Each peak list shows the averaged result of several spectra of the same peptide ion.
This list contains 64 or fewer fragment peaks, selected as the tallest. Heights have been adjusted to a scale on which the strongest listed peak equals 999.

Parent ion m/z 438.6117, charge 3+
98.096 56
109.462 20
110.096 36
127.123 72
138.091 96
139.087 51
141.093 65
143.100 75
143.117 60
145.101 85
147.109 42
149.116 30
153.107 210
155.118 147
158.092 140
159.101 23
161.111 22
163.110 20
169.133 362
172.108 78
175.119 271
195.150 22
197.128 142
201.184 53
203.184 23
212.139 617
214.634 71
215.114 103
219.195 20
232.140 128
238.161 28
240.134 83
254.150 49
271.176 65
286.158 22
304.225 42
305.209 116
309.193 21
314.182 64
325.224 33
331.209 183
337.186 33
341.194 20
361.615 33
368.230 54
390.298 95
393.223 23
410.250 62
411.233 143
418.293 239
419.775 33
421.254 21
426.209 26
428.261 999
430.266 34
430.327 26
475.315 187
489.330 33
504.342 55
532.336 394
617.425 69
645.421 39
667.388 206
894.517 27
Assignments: 175.119 y1 | 418.293 b1 | 158.092 y1-NH3 | 232.140 y2 | 305.209 whole tag | 215.114 y2-NH3 | 390.298 a1 | 489.330 b2
Candidates:
- [+304.2054]-LAPAVIVGGGR [90%]
Formula: C52[13C]7H104N17[15N]O15
Calculated monoisotopic mass: 1312.8134 Da
Bonds covered: 4 of 10
Order not shown by the fragments: P3-G9

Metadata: Organism(s): Arabidopsis thaliana. Fragmentation mode: HCD.